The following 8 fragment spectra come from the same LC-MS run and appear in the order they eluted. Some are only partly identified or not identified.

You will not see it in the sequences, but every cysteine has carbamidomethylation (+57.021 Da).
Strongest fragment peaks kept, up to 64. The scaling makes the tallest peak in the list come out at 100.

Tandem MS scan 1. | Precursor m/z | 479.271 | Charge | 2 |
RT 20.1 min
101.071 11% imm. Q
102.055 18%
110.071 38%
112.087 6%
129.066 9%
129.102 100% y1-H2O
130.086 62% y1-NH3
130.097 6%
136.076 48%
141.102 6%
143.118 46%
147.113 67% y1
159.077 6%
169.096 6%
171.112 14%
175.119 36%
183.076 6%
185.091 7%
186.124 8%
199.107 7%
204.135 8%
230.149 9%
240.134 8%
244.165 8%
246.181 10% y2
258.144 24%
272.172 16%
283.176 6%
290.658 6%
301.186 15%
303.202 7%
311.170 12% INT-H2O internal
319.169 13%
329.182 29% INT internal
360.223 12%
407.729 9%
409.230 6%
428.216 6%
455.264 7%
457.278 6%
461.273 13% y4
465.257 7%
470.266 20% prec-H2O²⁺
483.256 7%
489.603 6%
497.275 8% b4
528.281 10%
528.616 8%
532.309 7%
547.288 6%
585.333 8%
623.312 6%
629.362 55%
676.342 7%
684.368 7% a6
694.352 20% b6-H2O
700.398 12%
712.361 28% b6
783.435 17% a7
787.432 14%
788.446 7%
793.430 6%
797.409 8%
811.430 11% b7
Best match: (+42.01)-QNVINTVK
Confidence: more likely than not, 80%
Competing matches: something else, less likely, 20%

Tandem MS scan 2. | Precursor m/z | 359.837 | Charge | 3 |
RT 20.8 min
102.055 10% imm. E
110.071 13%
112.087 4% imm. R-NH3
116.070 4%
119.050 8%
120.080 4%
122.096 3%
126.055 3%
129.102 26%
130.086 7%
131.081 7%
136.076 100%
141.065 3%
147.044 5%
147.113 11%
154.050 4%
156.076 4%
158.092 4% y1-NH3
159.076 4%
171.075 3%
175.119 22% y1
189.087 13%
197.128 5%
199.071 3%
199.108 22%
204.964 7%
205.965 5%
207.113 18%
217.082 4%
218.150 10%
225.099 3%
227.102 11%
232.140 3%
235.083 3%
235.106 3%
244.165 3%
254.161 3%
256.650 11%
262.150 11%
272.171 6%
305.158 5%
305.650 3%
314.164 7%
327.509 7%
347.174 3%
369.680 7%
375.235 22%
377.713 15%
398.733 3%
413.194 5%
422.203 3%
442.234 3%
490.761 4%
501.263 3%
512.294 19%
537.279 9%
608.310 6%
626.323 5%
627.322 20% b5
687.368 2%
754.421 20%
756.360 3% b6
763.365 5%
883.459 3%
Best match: QQQLEEM(+15.99)R
Confidence: less likely, 35%
Competing matches: something else, more likely than not, 65%

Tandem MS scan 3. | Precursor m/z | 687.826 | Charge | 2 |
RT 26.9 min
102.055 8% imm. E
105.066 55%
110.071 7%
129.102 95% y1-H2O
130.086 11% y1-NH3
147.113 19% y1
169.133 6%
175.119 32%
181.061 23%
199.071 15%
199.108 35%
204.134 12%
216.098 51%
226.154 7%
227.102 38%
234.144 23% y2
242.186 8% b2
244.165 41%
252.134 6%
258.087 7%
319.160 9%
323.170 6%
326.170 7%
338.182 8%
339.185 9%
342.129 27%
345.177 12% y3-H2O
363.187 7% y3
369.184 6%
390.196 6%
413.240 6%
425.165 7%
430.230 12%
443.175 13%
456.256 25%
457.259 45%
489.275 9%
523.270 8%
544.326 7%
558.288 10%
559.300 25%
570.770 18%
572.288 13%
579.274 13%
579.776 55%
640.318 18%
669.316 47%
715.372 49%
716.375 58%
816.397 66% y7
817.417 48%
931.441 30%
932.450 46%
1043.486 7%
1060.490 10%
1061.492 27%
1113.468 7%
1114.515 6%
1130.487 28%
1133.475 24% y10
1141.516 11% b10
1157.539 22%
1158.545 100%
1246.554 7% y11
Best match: KLSDDPCPVESK
Confidence: highly likely, 90%
Theoretical neutral mass: 1373.6497 Da
Protein match: Mediator of RNA polymerase II transcription subunit 14 (MED14, O60244)
Protein's organism: Homo sapiens

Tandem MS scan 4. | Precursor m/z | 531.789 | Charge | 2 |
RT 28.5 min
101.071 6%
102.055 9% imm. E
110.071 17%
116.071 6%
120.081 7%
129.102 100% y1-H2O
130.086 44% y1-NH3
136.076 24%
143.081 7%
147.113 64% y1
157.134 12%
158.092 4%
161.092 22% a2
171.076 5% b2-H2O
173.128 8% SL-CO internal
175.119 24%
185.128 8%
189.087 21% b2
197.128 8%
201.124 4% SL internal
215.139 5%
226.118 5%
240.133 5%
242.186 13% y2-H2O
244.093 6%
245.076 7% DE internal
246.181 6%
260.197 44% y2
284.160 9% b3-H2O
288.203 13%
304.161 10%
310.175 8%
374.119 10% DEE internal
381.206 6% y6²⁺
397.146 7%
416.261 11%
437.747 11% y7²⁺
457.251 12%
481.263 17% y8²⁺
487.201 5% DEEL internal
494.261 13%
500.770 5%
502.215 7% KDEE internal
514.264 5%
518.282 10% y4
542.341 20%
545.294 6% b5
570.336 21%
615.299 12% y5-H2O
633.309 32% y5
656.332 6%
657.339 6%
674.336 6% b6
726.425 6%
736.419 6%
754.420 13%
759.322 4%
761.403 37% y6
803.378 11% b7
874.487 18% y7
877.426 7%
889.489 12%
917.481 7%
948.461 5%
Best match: TSLKDEELK
Confidence: almost certain, 99%
Theoretical neutral mass: 1061.5605 Da
Protein match: Protein unc-13 homolog B (UNC13B, O14795)
Protein's organism: Homo sapiens

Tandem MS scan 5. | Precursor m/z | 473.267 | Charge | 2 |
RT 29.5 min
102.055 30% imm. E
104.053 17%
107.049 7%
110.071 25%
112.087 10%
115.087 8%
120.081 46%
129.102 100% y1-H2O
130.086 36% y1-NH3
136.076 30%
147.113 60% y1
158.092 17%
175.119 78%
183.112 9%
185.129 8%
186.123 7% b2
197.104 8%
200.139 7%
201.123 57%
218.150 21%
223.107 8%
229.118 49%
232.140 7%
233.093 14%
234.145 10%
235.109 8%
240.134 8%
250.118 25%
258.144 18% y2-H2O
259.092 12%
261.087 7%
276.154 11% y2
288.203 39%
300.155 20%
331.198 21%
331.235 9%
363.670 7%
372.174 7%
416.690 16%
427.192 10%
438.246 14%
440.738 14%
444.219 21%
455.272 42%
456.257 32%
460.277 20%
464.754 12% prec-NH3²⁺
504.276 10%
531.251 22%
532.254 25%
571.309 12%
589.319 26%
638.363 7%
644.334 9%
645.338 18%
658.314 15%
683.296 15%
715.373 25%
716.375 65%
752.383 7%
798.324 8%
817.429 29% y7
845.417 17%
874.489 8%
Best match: KGIEELEK
Confidence: more likely than not, 80%
Competing matches: KIDLEAEK, less likely, 10%

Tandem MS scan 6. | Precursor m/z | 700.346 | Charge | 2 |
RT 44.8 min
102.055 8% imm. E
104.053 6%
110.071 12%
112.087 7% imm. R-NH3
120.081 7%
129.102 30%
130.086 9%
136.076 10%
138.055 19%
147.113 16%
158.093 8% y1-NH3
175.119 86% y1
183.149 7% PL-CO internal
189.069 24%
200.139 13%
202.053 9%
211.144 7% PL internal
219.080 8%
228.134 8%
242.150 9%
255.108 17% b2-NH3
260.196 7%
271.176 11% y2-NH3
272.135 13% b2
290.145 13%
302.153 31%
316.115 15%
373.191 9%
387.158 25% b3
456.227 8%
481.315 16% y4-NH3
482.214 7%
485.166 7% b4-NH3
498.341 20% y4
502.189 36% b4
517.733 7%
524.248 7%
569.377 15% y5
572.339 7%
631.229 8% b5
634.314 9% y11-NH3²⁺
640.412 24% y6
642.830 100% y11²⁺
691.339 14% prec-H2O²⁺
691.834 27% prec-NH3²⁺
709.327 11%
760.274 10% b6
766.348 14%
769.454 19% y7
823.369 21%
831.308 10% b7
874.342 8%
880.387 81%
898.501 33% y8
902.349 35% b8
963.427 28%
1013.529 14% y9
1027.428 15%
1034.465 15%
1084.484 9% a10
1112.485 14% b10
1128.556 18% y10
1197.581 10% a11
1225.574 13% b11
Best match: DRDDEEAAPLLR
Confidence: almost certain, 99%
Theoretical neutral mass: 1398.6739 Da
Protein match: H(+)/Cl(-) exchange transporter 7 (CLCN7, P51798)
Protein's organism: Homo sapiens

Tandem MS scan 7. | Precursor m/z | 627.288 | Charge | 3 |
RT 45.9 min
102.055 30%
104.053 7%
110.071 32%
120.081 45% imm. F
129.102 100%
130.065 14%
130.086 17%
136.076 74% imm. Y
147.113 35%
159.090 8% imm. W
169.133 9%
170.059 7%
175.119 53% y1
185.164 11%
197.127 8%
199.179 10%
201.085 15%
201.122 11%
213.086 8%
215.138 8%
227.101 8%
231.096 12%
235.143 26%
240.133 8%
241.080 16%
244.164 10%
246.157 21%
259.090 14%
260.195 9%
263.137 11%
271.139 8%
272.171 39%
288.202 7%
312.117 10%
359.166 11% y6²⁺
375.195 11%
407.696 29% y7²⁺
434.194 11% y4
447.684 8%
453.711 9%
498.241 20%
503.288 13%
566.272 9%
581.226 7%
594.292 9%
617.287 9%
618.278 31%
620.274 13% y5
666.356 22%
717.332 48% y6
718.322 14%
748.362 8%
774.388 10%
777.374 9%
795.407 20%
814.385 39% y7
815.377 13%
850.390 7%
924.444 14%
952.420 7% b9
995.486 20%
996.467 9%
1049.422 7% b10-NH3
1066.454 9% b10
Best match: KFNYGGGNNNPPWGSDR
Confidence: highly likely, 90%
Theoretical neutral mass: 1878.8398 Da
Protein match: Chromodomain-helicase-DNA-binding protein 2 (CHD2, O14647)
Protein's organism: Homo sapiens

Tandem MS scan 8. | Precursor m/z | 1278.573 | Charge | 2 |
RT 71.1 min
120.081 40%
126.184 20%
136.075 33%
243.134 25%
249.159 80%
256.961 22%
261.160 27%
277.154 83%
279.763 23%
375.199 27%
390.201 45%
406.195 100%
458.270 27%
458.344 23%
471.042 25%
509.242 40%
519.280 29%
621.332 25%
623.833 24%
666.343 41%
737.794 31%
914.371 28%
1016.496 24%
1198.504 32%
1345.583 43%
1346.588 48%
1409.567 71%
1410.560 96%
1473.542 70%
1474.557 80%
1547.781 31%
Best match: unassigned

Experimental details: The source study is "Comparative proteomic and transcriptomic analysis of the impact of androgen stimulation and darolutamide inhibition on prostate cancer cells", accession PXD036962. Origin (species): Homo sapiens. Recorded for this sample: strain: VCaP; material: prostate cancer cell line. The digesting enzyme was trypsin. Fragment spectra were generated by HCD and measured on Q Exactive Plus.